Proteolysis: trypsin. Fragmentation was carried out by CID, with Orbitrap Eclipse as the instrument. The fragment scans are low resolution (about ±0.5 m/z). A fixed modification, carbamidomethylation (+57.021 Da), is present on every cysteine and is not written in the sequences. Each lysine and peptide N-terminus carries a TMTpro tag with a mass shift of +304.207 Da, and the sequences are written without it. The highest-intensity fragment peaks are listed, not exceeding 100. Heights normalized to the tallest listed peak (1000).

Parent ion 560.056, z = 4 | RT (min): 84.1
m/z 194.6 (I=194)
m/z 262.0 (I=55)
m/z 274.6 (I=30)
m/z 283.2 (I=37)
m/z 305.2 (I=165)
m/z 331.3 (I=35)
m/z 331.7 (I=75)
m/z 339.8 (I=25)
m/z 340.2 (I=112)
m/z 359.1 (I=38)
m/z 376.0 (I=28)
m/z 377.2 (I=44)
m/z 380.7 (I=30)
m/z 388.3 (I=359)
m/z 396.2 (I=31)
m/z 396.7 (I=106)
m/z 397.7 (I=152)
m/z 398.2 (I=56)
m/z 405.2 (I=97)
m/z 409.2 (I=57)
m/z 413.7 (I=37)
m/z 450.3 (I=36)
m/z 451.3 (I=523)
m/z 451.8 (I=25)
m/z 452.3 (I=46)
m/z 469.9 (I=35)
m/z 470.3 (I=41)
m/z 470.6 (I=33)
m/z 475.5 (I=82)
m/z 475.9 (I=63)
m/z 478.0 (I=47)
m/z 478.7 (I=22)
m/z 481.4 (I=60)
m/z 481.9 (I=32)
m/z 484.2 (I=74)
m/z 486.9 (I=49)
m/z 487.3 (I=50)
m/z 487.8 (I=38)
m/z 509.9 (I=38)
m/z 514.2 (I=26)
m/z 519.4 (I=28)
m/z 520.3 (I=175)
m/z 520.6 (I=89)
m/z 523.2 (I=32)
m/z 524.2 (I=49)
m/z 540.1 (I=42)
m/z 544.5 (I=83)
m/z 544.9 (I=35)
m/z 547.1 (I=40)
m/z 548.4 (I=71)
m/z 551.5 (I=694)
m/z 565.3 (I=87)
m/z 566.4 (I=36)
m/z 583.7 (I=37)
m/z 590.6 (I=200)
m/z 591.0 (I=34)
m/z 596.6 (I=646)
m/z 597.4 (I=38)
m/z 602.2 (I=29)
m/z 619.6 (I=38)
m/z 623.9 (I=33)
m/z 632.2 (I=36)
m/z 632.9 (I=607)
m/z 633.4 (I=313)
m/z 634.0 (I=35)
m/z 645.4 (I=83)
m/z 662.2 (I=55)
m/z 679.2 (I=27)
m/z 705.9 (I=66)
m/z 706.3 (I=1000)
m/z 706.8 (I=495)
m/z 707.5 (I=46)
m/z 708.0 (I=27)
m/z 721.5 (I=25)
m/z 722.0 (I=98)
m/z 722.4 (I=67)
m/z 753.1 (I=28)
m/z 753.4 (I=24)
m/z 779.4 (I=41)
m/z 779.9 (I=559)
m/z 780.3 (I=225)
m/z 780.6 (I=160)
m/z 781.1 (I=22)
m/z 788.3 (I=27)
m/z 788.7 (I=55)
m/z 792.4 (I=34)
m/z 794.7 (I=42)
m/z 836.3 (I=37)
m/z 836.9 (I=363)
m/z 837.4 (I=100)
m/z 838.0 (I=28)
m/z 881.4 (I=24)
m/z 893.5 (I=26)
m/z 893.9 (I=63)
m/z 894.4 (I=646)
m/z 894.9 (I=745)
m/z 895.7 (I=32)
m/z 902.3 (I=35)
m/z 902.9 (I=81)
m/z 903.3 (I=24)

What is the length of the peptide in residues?
Peptide length = 13 residues.

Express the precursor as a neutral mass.
By the relation M = (m/z − 1.00728) × 4, M is 2236.195 Da.

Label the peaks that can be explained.
y1 451.3; y2 565.3; y3(2+) 340.2; b2 551.5; b4 753.4; b5 881.4; b8(2+) 632.9; b9(2+) 706.3; b10(2+) 779.9; b11(2+) 836.9; b12(2+) 894.4; y2 iso1 566.4

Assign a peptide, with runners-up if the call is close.
VFSDQHFVFFNNK, probability 99%

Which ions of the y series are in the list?
y1, y2 and y3.

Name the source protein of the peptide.
Tellurium resistance protein TerD (KY5_3687, A0A291QB67), residues 54 to 66.